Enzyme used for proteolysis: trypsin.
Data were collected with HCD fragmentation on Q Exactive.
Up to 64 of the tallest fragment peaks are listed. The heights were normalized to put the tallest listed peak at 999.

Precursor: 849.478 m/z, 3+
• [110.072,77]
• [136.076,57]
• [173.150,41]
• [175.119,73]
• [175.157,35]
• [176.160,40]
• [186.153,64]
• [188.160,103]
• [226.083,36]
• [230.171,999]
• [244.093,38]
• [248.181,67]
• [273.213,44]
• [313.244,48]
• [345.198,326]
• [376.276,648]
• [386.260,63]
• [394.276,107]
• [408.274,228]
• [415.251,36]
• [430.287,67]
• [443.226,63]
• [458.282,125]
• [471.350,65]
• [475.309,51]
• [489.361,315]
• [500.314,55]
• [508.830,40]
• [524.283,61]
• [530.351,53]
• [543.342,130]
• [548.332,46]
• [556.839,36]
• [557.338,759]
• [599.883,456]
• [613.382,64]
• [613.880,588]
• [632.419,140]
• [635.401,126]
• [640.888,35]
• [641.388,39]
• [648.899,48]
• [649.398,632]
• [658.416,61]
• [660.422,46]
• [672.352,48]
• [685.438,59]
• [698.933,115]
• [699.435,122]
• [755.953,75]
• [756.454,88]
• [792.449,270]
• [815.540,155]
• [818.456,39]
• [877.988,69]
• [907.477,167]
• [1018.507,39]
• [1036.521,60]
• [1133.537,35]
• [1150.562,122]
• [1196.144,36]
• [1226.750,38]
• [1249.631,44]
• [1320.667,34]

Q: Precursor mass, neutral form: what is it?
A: Subtract 1.00728 from the m/z and multiply the result by 3: 2545.412 Da.

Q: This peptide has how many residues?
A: 16 residues long.

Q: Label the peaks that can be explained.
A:
y1 +K(tmt) 376.276
y2 +L 489.361
y3 +E(me) 632.419
y4 +C(cam) 792.449
y5 +D 907.477
y6 +E 1036.521
y7 +N 1150.562
y8 +V 1249.631
y9 +A 1320.667
b1 +(tmt)-D 345.198
b2 +L 458.282
b3 +K(tmt) 815.540
b3^2 408.274
b5^2 +PS 500.314
b6^2 +N 557.338
b7 +L 1226.750
b7^2 613.880
b8^2 +A 649.398
b9^2 +V 698.933
b10^2 +N 755.953
b12^2 +ED 877.988
y2-H2O 471.350
y6-H2O 1018.507
y7-NH3 1133.537
b6-H2O^2 548.332
b8-NH3^2 640.888
a2 430.287
internal-NE-H2O 226.083
internal-NE 244.093
intact tag 230.171
b8-NH3^2 isotope 641.388
b9^2 isotope 699.435
b10^2 isotope 756.454

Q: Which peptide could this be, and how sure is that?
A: (tmt)-DLK(tmt)PSNLAVNEDC(cam)E(me)LK(tmt)
Estimated probability: 90%

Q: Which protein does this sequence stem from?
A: Mitogen-activated protein kinase 14 (Mapk14, P47811), residues 150 to 165.

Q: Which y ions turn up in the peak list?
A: y1, y2, y3, y4, y5, y6, y7, y8 and y9.

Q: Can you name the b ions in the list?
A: b1, b2, b3, b5, b6, b7, b8, b9, b10 and b12.